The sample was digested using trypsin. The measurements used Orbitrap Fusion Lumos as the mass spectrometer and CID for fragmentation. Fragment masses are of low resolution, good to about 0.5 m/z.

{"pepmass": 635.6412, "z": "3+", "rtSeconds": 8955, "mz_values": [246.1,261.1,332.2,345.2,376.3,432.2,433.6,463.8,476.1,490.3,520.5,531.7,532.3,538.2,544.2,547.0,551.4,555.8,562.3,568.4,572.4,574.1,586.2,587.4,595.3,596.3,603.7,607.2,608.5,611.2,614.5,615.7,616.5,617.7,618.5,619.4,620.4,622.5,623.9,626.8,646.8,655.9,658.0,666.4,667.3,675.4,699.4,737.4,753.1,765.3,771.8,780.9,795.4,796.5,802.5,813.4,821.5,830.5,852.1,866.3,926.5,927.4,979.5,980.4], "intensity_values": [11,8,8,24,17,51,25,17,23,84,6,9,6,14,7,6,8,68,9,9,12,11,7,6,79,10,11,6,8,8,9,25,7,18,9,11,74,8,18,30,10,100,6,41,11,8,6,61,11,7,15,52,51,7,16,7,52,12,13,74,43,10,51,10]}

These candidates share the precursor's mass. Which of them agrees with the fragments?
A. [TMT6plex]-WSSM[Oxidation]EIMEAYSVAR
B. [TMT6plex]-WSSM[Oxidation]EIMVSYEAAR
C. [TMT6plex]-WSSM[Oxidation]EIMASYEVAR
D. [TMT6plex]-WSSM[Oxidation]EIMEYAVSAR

A fits best. How many b and y ions match? 13 for A, 9 for B, 10 for C and 11 for D.

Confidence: 99%
Marked peaks:
655.9: b9 2+
595.3: y5
620.4: b8 2+
866.3: b13 2+ or b5
555.8: b7 2+
737.4: b10 2+ or b4
821.5: b12-H2O 2+
780.9: b11 2+
432.2: y4
979.5: b6
795.4: y7
926.5: y8
666.4: y6
345.2: y3
463.8: y8 2+
771.8: b11-H2O 2+
830.5: b12 2+
572.4: b3-H2O
246.1: y2
667.3: y6 M+1
980.4: b6 M+1
646.8: b9-H2O 2+
927.4: y8 M+1
596.3: y5 M+1
562.3: a3
796.5: y7 M+1
520.5: y9 2+